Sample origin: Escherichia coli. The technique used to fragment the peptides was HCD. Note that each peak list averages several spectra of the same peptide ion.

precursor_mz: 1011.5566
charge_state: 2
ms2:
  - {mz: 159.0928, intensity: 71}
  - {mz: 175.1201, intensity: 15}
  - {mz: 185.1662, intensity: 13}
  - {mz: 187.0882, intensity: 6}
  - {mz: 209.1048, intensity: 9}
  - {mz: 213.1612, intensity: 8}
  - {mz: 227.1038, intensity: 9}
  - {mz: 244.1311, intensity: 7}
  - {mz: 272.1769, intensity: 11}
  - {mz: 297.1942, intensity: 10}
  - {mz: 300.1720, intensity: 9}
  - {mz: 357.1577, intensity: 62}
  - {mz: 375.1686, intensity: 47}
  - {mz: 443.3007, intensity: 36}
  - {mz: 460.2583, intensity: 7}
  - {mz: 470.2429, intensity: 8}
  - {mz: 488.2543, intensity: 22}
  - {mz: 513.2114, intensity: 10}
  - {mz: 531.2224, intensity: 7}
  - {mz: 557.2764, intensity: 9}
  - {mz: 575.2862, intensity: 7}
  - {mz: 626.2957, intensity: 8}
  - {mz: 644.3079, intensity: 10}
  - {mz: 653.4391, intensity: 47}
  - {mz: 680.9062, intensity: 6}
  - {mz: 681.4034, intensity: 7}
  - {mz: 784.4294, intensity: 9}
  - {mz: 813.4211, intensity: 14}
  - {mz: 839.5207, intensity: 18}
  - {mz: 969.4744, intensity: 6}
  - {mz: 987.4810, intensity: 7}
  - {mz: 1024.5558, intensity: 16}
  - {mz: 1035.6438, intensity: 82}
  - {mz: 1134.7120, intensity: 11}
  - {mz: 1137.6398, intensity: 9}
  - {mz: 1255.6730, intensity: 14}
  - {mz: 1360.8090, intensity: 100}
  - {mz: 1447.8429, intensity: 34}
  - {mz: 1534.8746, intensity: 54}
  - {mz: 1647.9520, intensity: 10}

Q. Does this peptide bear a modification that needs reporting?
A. No, nothing to report.

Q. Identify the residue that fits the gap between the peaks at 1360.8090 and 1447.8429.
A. It works out to 87.0339, which fits serine (S) (residue mass 87.0320).

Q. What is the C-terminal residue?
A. That is lysine (K).

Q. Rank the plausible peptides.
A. STWLSSPEVPVWPLPAKK
Confidence: 0.99

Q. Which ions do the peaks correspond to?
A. 443.3007 (y4), 653.4391 (y6 +PL), 839.5207 (y7 +W), 1035.6438 (y9 +PV), 1134.7120 (y10 +V), 1360.8090 (y12 +PE), 680.9062 (y12++), 1447.8429 (y13 +S), 1534.8746 (y14 +S), 1647.9520 (y15 +L), 375.1686 (b3 +STW), 488.2543 (b4 +L), 575.2862 (b5 +S), 987.4810 (b9), 357.1577 (b3-H2O), 470.2429 (b4-H2O), 557.2764 (b5-H2O), 644.3079 (b6-H2O), 969.4744 (b9-H2O), 460.2583 (a4), 227.1038 (PE internal), 272.1769 (WL-CO internal), 297.1942 (PAK internal), 300.1720 (WL internal), 159.0928 (immonium W), 681.4034 (y12++ 13C)